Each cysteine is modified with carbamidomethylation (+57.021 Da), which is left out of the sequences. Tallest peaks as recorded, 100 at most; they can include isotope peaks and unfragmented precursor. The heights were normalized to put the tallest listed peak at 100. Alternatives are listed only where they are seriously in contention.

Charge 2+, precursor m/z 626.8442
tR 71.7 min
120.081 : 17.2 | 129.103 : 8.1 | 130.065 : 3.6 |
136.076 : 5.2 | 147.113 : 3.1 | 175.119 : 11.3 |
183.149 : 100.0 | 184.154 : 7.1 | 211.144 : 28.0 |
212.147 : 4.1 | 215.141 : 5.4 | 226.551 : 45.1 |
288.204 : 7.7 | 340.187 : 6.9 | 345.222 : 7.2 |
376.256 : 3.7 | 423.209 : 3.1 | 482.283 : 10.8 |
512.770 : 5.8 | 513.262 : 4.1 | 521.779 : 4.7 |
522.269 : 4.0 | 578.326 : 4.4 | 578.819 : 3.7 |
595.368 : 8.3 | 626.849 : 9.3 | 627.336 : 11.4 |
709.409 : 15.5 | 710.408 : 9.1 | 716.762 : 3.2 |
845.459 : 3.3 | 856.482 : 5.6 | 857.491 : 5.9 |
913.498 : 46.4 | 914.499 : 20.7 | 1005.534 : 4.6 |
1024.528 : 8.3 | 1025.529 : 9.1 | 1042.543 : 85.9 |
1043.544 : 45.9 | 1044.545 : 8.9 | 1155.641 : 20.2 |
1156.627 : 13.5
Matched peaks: 175.119 y1+; 345.222 y3+; 482.283 y4+; 595.368 y5+; 709.409 y6+; 856.482 y7+; 913.498 y8+; 1042.543 y9+; 521.779 y9++; 1155.641 y10+; 578.326 y10++; 211.144 b2+; 340.187 b3+; 1024.528 y9-H2O+; 1025.529 y9-NH3+; 512.770 y9-H2O++; 513.262 y9-NH3++; 183.149 a2+; 120.081 imm. F; 184.154 a2+ isotope; 212.147 b2+ isotope; 710.408 y6+ isotope; 857.491 y7+ isotope; 914.499 y8+ isotope; 1043.544 y9+ isotope; 1044.545 y9+ 2nd isotope
Shortlist:
- PLEGFNLHVAR	uncertain
- PIEGFNLHVAR	uncertain
Observed mass: 1251.674 Da

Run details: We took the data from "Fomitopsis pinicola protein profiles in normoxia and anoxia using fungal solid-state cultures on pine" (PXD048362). Species sampled: Fomitopsis pinicola. Proteins were cut into peptides with trypsin. MS instrument: Orbitrap Exploris 480.